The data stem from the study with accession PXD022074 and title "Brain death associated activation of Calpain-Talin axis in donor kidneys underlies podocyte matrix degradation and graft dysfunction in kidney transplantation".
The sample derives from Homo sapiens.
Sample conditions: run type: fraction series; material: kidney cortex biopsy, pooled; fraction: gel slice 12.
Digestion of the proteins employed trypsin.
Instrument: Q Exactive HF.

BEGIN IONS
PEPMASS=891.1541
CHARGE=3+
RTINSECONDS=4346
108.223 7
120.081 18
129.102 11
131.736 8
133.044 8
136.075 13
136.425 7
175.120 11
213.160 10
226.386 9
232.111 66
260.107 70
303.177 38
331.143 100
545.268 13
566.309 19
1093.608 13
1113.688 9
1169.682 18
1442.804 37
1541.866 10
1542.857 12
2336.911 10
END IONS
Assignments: 175.12 -> y1 +R, 303.18 -> y2 +Q, 1169.68 -> y10, 1442.80 -> y12 +C[Carbamidomethyl]I, 1541.87 -> y13 +V, 260.11 -> b2 +C[Carbamidomethyl]V, 331.14 -> b3 +A, 133.04 -> a1, 232.11 -> a2, 213.16 -> int. IV, 545.27 -> int. PGGYAV, 136.08 -> Imm-Y, 1542.86 -> y13+i
Interpretation: C[Carbamidomethyl]VAVGPGGYAVVVC[Carbamidomethyl]IGQIVLLKDQR
Confidence: high
Modifications: carbamidomethylation on C1 and carbamidomethylation on C14; Explained intensity: 78%; Cleavages seen: 7 of 24; Protein's organism: Homo sapiens; Observed mass: 2670.440 Da; Order not fixed by the main ion series: C1-V2, V4-V12, C14-I15, G16-D23